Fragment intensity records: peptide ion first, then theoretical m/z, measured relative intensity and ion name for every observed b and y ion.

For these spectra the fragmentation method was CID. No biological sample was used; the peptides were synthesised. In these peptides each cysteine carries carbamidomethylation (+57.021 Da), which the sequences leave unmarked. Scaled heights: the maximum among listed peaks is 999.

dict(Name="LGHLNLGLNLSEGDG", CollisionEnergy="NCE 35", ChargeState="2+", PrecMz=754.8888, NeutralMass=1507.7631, ms2=[
    (248.088,20,"y3"),
    (353.206,10,"b7 2+"),
    (377.130,110,"y4"),
    (421.256,30,"b4"),
    (464.162,270,"y5"),
    (466.769,20,"b9 2+"),
    (523.311,80,"b10 2+"),
    (535.299,110,"b5"),
    (577.246,240,"y6"),
    (631.349,430,"b12 2+"),
    (648.383,539,"b6"),
    (659.859,160,"b13 2+"),
    (669.836,10,"y13 2+"),
    (691.289,829,"y7"),
    (698.347,60,"y14 2+"),
    (705.404,290,"b7"),
    (717.373,719,"b14 2+"),
    (804.373,80,"y8"),
    (818.488,999,"b8"),
    (861.395,410,"y9"),
    (932.531,330,"b9"),
    (974.479,70,"y10"),
    (1045.615,669,"b10"),
    (1088.522,10,"y11"),
    (1132.647,280,"b11"),
    (1261.690,150,"b12"),
    (1318.711,40,"b13")
])

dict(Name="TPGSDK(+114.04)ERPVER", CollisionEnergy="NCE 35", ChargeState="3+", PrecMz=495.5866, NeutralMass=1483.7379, ms2=[
    (175.119,15,"y1"),
    (199.108,45,"b2"),
    (458.188,45,"b5"),
    (514.286,151,"y7 2+"),
    (571.799,76,"y8 2+"),
    (615.315,136,"y9 2+"),
    (643.826,999,"y10 2+"),
    (656.384,61,"y5"),
    (692.352,182,"y11 2+")
])

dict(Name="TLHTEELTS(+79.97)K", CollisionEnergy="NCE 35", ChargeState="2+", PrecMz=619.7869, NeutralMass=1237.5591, ms2=[
    (215.139,40,"b2"),
    (314.111,30,"y2"),
    (352.198,170,"b3"),
    (412.711,30,"b7 2+"),
    (415.159,30,"y3"),
    (453.246,70,"b4"),
    (463.235,10,"b8 2+"),
    (512.721,999,"y8 2+"),
    (528.243,50,"y4"),
    (546.734,10,"b9 2+"),
    (569.263,50,"y9 2+"),
    (582.288,70,"b5"),
    (657.286,40,"y5"),
    (711.331,60,"b6"),
    (786.328,30,"y6"),
    (824.415,40,"b7"),
    (887.376,190,"y7"),
    (925.463,50,"b8"),
    (1024.435,80,"y8")
])